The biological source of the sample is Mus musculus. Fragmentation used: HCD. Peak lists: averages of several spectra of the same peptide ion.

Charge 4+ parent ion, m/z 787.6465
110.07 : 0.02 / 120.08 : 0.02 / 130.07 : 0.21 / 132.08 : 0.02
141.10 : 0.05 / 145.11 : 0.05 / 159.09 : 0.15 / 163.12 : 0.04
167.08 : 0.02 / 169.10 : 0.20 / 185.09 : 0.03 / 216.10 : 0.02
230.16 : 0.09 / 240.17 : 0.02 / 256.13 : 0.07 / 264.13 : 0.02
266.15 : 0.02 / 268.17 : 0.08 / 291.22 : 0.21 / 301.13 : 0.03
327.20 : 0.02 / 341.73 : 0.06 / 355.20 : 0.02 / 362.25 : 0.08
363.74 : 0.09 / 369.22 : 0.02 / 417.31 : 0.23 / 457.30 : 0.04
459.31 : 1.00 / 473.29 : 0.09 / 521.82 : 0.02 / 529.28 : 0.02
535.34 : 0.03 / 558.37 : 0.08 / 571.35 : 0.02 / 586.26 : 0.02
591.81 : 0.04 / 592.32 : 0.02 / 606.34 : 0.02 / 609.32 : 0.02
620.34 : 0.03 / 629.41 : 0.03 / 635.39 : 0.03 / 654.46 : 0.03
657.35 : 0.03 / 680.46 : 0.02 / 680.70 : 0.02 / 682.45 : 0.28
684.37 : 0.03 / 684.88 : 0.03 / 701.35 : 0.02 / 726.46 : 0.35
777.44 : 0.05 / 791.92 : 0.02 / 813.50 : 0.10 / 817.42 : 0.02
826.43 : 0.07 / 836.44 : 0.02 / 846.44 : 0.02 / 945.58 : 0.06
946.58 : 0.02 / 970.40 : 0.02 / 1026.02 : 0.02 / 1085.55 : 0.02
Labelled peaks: 141.10 is internal PA-28 | 145.11 is tag ion | 159.09 is imm(W) | 167.08 is internal PS-18 | 169.10 is internal PA | 185.09 is internal PS | 216.10 is internal QS | 230.16 is y3^2+ | 256.13 is internal SPA | 266.15 is internal PPA | 268.17 is internal PAV | 291.22 is y1 | 301.13 is internal NW | 341.73 is b4^2+ | 355.20 is internal SPAV | 362.25 is y2 | 363.74 is y6^2+ | 417.31 is b1 | 459.31 is y3 | 473.29 is b7-98^2+ | 521.82 is b8-98^2+ | 558.37 is y4 | 571.35 is b9-98^2+ | 586.26 is internal PSTNW | 620.34 is b9^2+ | 629.41 is y5 | 635.39 is b10-98^2+ | 654.46 is a4 | 682.45 is b4 | 684.37 is b10^2+ | 684.88 is b10^2+ iso1 | 726.46 is y6 | 791.92 is b12^2+ | 813.50 is y7 | 826.43 is b13-98^2+ | 945.58 is b7-98 | 946.58 is b7-98 iso1 | 1026.02 is b17-98^2+
Proposed peptide: [iTRAQ4plex]-K[iTRAQ4plex]PPAPPS[Phospho]PVQSQS[Phospho]PSTNWSPAVPAK[iTRAQ4plex] (prob. 90%)
Theoretical neutral mass: 3146.5568 Da; Intensity explained: 82%; Bonds covered: 12 of 24; Protein match: Serine/arginine repetitive matrix protein 1 (Srrm1, Q52KI8); Protein's organism: Mus musculus; Residues whose order the peaks leave open: P2-A4, P5-V9, S11-Q12, S13-W18